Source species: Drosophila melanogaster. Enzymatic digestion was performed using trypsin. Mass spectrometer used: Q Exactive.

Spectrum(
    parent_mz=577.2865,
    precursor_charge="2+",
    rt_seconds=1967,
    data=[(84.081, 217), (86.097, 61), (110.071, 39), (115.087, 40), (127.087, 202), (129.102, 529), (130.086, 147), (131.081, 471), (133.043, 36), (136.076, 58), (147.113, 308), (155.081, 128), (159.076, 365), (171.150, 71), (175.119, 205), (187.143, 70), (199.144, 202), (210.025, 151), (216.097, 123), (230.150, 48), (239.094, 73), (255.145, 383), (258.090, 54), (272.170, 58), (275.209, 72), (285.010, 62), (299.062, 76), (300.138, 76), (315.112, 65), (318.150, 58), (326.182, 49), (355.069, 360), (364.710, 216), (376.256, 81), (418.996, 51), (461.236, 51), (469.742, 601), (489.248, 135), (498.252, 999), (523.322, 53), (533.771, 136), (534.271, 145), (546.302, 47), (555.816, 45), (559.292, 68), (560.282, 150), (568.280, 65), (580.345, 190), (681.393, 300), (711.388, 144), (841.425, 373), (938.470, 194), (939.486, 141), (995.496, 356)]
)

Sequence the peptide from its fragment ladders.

With a charge of 2+, the precursor at m/z 577.2865 amounts to 1152.558 Da as a neutral molecule.

Series: y; read from: C-terminus; start: water plus a proton (19.018):
y1 147.113: +128.095 = K
y2 275.209: +128.096 = K
y3 376.256: +101.047 = T
y4 523.322: +147.066 = F
y5 580.345: +57.023 = G
y6 681.393: +101.048 = T
y7 841.425: +160.032 = C(+57.02)
y8 938.470: +97.045 = P
y9 995.496: +57.026 = G
MH+ minus the last y ion: 158.07 = tentatively A + S, or G + T, order unknown

b series | from N-terminus | start H+ (1.007):
b2 159.076: +158.069 = tentatively A + S, or G + T, order unknown
b3 216.097: +57.021 = G

From these steps alone: <158.069>GPC[Carbamidomethyl]TGFTKK.

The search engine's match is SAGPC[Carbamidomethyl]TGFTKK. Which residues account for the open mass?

SA weighs 158.069, for the gap of 158.069.
Total: 1152.560 Da calculated, 1152.558 Da from the precursor.

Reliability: high
Identified fragments: 147.113 [y1 +K]; 275.209 [y2 +K]; 376.256 [y3 +T]; 523.322 [y4 +F]; 580.345 [y5 +G]; 681.393 [y6 +T]; 841.425 [y7 +C[Carbamidomethyl]]; 938.470 [y8 +P]; 469.742 [y8++]; 995.496 [y9 +G]; 498.252 [y9++]; 533.771 [y10++ +A]; 159.076 [b2 +SA]; 216.097 [b3 +G]; 129.102 [y1-H2O]; 130.086 [y1-NH3]; 489.248 [y9-H2O++]; 131.081 [a2]; 568.280 [parent-H2O++]; 127.087 [internal GP-CO]; 155.081 [internal GP]; 230.150 [internal TK]; 258.090 [internal PC[Carbamidomethyl]]; 315.112 [internal GPC[Carbamidomethyl]]; 84.081 [immonium K-NH3]; 133.043 [immonium C(cam)]; 534.271 [y10++ isotope]